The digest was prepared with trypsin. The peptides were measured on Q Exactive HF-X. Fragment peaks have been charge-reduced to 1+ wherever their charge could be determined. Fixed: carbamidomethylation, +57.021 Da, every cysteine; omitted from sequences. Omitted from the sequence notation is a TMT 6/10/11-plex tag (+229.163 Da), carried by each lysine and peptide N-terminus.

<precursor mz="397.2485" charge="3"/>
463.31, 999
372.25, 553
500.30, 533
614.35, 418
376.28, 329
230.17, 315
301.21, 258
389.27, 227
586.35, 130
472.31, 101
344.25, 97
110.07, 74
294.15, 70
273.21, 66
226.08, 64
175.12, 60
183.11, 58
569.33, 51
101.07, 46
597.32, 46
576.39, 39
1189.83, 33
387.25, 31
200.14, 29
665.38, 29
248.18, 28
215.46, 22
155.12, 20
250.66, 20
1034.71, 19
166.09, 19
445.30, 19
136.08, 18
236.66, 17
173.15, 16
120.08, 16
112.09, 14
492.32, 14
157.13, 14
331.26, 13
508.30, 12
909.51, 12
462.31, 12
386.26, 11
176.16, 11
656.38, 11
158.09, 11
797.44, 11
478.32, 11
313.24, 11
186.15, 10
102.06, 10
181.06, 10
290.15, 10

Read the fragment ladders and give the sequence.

With m/z 397.2485 and charge 3+, the precursor has a neutral mass of 1188.724 Da.

y ladder as read from the C-terminus, with water plus a proton (19.018) as the base:
y1 376.28: +357.26 = K(+229.16)
y2 463.31: +87.03 = S
y3 576.39: +113.08 = L/I
Step from the final y ion to the whole peptide (MH+): 613.34 = an unread stretch

b ladder, starting at 1.007 for a proton, read from the N-terminus:
b1 301.21: +300.20 = A with the terminal +229.16
b2 372.25: +71.04 = A
b3 500.30: +128.05 = Q
b4 614.35: +114.05 = N
Delta mass, final b ion to full peptide (MH+ minus water): 557.37 = an unread stretch

AAQNISK, calculated mass 1188.723 Da, is the peptide that was matched. Telling L from I takes more than these masses.

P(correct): 99%
Fragment ions:
463.31  y2
372.25  b2
500.30  b3
614.35  b4
376.28  y1
230.17  tag ion
301.21  b1
586.35  a4
472.31  a3
344.25  a2
273.21  a1
101.07  imm Q
597.32  b4-NH3
576.39  y3
445.30  y2-H2O
797.44  b6-NH3